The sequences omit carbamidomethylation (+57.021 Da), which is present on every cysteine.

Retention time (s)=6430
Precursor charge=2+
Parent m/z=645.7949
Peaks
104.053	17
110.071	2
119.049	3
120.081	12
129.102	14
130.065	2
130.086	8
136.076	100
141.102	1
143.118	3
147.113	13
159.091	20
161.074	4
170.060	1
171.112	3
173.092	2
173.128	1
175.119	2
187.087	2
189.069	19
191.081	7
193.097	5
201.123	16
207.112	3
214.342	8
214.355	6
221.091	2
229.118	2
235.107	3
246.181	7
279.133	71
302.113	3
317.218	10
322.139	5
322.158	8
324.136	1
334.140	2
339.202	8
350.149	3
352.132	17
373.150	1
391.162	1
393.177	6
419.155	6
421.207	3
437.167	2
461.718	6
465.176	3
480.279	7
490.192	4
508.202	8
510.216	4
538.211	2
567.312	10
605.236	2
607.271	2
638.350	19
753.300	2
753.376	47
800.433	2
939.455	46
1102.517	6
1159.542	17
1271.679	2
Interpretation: MGYWDASYAVK 0.99
PTMs: none
Formula: C60H83N13O17S
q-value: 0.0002
What each peak is: imm. Y 136.08, y7+ 753.38, y8+ 939.46, imm. W 159.09, b2+ 189.07, y6+ 638.35, y10+ 1159.54, b3+ 352.13, imm. M 104.05, y1-H2O+ 129.10, y1+ 147.11, y3+ 317.22, y5+ 567.31, y1-NH3+ 130.09, y2+ 246.18, y4+ 480.28, y8-NH3++ 461.72, y9+ 1102.52, internal ASYA 393.18, internal ASY 322.14, internal GY-CO 193.10, a2+ 161.07, a4+ 510.22, internal YA 235.11, internal YWD 465.18, internal WD 302.11, internal SYAV 421.21, internal YW 350.15, internal AV-CO 143.12, internal AV 171.11, internal YA-CO 207.11, internal DASY 437.17, b4+ 538.21, internal GY 221.09, internal WDA 373.15, a3+ 324.14

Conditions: Recorded for this sample: organism: microbial mat metagenome (Epsilon- and Gammaproteobacteria); material: filamentous microbial biofilm; setting: shallow-water marine gas vent, about 3 m depth; extract: total protein, Laemmli buffer and urea, in-gel trypsin digest; method: label-free nanoLC-MS/MS, C18, Q Exactive HF, data-dependent acquisition. The protease used was trypsin.